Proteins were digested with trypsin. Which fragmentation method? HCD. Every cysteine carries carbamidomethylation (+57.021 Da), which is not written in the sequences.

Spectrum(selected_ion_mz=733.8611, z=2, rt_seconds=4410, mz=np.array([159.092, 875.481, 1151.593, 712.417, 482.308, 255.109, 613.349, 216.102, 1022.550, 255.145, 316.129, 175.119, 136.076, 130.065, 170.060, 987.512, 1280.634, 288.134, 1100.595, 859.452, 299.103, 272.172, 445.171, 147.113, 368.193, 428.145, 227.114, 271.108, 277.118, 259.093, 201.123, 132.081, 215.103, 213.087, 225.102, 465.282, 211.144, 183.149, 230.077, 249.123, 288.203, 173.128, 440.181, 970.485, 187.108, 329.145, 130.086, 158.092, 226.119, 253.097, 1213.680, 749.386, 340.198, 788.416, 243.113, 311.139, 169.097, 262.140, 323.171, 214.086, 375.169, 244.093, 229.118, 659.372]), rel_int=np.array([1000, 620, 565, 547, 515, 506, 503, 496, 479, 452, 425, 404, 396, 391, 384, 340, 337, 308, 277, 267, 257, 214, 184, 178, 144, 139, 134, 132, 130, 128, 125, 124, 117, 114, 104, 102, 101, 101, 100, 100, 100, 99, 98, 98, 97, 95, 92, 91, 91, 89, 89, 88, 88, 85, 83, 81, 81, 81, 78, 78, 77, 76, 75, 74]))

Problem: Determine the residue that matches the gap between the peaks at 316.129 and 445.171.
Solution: The residue mass of glutamine (Q) with deamidation is 129.043, which matches the gap of 129.042.

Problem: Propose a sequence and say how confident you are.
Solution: WEQ[Deamidated]FYVMPLPR
Probability: 99%
Next best: -

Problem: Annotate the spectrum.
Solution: y1 (175.12) | y2 (272.17) | y4 (482.31) | y5 (613.35) | y6 (712.42) | y7 (875.48) | y8 (1022.55) | y9 (1151.59) | y10 (1280.63) | b2 (316.13) | b3 (445.17) | y1-NH3 (158.09) | y2-NH3 (255.15) | y4-NH3 (465.28) | b3-NH3 (428.15) | a2 (288.13) | int(PL-CO) (183.15) | int(PL) (211.14) | int(Q[Deamidated]F-CO) (249.12) | int(EQ[Deamidated]) (259.09) | int(Q[Deamidated]F) (277.12) | int(FY) (311.14) | int(Q[Deamidated]FY) (440.18) | immonium Y (136.08) | immonium W (159.09)

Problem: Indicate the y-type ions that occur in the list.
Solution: y1, y2, y4, y5, y6, y7, y8, y9 and y10.

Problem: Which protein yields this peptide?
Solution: Titin (TTN, Q8WZ42), residues 32959 to 32969.

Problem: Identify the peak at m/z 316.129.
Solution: m/z 316.129 represents b2, namely the first 2 residues (WE), charge 1+.